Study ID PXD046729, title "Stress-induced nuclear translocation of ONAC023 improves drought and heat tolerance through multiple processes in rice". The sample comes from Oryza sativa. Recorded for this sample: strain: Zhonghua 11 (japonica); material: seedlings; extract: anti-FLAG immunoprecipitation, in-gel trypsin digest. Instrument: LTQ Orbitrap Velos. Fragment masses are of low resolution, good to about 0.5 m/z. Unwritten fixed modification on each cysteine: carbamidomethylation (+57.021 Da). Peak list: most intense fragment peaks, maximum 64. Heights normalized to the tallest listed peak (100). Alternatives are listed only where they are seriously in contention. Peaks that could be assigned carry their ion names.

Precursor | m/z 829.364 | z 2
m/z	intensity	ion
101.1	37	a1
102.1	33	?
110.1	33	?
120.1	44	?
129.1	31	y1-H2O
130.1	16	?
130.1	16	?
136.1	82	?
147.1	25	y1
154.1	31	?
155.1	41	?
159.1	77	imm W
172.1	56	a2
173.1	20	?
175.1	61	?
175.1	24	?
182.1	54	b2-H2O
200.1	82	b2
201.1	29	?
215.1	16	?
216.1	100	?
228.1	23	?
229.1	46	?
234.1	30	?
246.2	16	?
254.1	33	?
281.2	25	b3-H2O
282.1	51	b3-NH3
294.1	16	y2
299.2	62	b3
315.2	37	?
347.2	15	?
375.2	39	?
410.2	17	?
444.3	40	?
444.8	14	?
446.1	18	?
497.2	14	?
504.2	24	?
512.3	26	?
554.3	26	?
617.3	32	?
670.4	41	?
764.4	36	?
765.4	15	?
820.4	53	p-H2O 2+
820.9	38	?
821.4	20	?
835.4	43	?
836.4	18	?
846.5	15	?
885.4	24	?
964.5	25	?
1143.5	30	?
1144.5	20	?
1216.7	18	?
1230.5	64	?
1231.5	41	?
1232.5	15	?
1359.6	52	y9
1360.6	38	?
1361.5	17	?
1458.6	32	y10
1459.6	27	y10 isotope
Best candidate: KAVRWAT[Phospho]DY[Phospho]LM[Oxidation]K
Reliability: near certain
Runners-up: none in contention
Mods: phosphorylation on T7, phosphorylation on Y9 and oxidation on M11
Monoisotopic mass: 1656.7136 Da
Precursor neutral mass: 1656.713 Da
Residues the ladder does not order: K1-A2, R4-L10